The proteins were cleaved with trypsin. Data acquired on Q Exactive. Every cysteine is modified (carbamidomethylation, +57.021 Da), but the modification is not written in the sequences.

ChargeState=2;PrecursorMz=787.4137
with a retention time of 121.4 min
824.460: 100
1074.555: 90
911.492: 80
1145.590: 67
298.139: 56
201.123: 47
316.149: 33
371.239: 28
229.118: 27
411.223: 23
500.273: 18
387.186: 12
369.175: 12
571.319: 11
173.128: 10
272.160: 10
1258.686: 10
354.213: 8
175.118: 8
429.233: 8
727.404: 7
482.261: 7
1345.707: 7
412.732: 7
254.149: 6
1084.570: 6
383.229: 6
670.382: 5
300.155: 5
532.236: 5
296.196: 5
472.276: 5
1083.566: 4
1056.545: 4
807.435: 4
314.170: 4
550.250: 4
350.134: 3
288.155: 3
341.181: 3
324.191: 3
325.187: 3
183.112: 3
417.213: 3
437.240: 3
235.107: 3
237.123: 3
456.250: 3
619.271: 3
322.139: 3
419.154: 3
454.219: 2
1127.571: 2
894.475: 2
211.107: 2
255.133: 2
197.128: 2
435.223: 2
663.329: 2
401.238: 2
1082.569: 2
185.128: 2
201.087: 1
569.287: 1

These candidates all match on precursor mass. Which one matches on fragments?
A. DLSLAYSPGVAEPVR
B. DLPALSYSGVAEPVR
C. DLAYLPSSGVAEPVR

A
In terms of matched b and y ions, the counts are 17 for A, 9 for B and 10 for C.

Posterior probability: 99%
Annotation: y1 175.118, y3 371.239, y5 571.319, y6 670.382, y7 727.404, y8 824.460, y8++ 412.732, y9 911.492, y9++ 456.250, y11 1145.590, y12 1258.686, y13 1345.707, b2 229.118, b3 316.149, b4 429.233, b5 500.273, b6 663.329, y3-NH3 354.213, y8-NH3 807.435, y11-H2O 1127.571, b2-H2O 211.107, b3-H2O 298.139, b4-H2O 411.223, b5-H2O 482.261, a2 201.123, a3 288.155, a4 401.238, a5 472.276, LA internal 185.128, PV internal 197.128, AE internal 201.087, AY internal 235.107, PGV internal 254.149, SLA internal 272.160, VAE internal 300.155, AYS internal 322.139, PGVA internal 325.187, SPGV internal 341.181, SLAY internal 435.223